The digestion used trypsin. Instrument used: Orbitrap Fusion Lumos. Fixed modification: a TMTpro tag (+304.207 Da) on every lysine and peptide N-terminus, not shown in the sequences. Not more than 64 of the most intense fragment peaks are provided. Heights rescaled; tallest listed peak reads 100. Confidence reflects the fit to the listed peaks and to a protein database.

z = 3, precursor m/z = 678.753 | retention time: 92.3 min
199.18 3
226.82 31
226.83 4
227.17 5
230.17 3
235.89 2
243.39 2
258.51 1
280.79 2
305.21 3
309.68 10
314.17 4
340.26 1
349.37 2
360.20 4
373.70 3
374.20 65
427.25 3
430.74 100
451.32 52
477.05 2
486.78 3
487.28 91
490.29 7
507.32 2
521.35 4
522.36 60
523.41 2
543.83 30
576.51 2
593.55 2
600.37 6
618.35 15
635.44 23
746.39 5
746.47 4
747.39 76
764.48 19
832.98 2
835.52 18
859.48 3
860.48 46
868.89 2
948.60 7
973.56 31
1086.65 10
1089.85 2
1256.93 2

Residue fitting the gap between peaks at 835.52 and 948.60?
Difference 113.08, in line with leucine or isoleucine (L/I) (residue mass 113.08).

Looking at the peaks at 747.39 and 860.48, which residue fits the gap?
Gap: 113.09 | Match: leucine or isoleucine (L/I) | Residue mass: 113.08

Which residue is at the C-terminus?
Lysine, symbol K.

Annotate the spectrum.
y1 +K (451.32), y2 +A (522.36), y3 +L (635.44), y4 +E (764.48), y5 +A (835.52), y6 +L (948.60), b3 +GGA (490.29), b4 +Q (618.35), b5 +E (747.39), b6 +L (860.48), b7 +L (973.56), b8 +L (1086.65), y4-H2O (746.47), LL-CO internal (199.18), LL internal (227.17), LAE internal (314.17), LLL internal (340.26), LLAE internal (427.25), intact tag (305.21)

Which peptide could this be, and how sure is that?
- GGAQELLLLAELAK (confidence 0.99)

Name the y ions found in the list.
y1, y2, y3, y4, y5 and y6.